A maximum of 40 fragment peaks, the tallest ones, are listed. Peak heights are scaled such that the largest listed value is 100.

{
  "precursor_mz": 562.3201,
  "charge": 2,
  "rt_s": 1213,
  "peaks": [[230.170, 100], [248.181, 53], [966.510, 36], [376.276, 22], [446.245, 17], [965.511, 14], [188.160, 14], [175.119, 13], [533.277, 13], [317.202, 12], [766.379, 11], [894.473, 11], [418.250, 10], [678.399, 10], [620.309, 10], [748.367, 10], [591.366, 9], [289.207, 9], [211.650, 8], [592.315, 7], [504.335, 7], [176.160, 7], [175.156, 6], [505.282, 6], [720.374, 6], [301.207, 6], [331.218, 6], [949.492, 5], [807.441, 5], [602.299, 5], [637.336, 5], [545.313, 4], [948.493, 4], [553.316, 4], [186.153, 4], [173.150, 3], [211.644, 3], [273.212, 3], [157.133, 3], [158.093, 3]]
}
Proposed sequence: (tmt)-SDTSAGK(tmt) (fairly high, 90%)
PTMs: a TMT 6/10/11-plex tag on the N-terminus and a TMT 6/10/11-plex tag on K7
Molecular formula: C41[13C]8H84N10[15N]2O17
Calculated mass: 1122.6286 Da
Cleavages seen: 4 of 6
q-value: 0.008
Order not fixed by the main ion series: D2-T3, A5-G6
What each peak is:
376.276,y_1
504.335,y_3
591.366,y_4
807.441,y_6
317.202,b_1
533.277,b_3
620.309,b_4
748.367,b_6
602.299,b_4-H2O
289.207,a_1
505.282,a_3
592.315,a_4
720.374,a_6
553.316,p-H2O++
230.170,tag ion

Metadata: Source organism: Mus musculus. Mice were colonized from birth with the minimal microbiota Oligo-MM with or without Extibacter muris and fed a low-fat or high-fat diet for eight weeks. Liver proteomes were measured by TMT-labelled untargeted proteomics to assess the effect of E. muris colonization. Sample details: material: liver. Proteolysis was carried out with trypsin. Spectra were acquired on Q Exactive HF.